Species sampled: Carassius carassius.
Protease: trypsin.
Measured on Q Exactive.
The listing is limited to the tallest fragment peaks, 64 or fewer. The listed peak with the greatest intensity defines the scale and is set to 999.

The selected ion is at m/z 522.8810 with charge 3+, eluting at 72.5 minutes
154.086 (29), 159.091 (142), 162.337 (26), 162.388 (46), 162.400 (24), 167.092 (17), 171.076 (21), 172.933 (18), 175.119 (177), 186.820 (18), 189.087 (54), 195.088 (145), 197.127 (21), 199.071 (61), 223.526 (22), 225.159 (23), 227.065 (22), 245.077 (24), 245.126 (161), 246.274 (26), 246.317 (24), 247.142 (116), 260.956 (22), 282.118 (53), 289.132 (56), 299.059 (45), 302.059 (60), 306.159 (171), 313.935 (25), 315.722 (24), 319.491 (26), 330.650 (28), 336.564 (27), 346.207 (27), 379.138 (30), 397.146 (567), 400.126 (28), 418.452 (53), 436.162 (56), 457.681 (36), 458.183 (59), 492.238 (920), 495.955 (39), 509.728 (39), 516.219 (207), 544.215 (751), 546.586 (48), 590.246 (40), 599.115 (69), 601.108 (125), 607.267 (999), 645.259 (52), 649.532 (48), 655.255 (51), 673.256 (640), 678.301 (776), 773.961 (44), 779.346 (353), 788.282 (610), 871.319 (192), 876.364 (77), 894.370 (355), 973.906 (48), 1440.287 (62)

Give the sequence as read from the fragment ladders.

The precursor has m/z 522.8810 and charge 3+, which gives a neutral mass of 1565.621 Da.

The y-ion series, read from the C-terminus, with a start of 19.018 (water plus a proton):
y1 175.119: +156.101 = R
y2 306.159: +131.040 = M
y3 492.238: +186.079 = W
y4 607.267: +115.029 = D
y5 678.301: +71.034 = A
y6 779.346: +101.045 = T
y7 894.370: +115.024 = D
From the end of the y ladder to the whole peptide (MH+): 672.26 = a gap, left open

b ions: N-terminus first, starting mass one proton (1.007):
b2 195.088: +194.081 = a mass that would fit G + H
b3 282.118: +87.030 = S
b4 397.146: +115.028 = D
b5 544.215: +147.069 = F
b6 673.256: +129.041 = E
b7 788.282: +115.026 = D

Sequence with mass gaps: <194.081>SDFEDTADWMR.

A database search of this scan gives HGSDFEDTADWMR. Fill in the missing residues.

194.081 = HG (calculated 194.080)
The whole peptide comes to 1565.621 Da, against 1565.621 measured.

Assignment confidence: 99%
Assignments:
* 175.119 = y1+
* 306.159 = y2+
* 492.238 = y3+
* 607.267 = y4+
* 678.301 = y5+
* 779.346 = y6+
* 894.370 = y7+
* 458.183 = y11+++
* 195.088 = b2+
* 282.118 = b3+
* 397.146 = b4+
* 544.215 = b5+
* 673.256 = b6+
* 788.282 = b7+
* 289.132 = y2-NH3+
* 330.650 = y5-H2O++
* 876.364 = y7-H2O+
* 379.138 = b4-H2O+
* 871.319 = b8-H2O+
* 436.162 = b8-H2O++
* 167.092 = a2+
* 516.219 = a5+
* 645.259 = a6+
* 227.065 = ED-H2O internal
* 245.077 = ED internal
* 159.091 = immonium W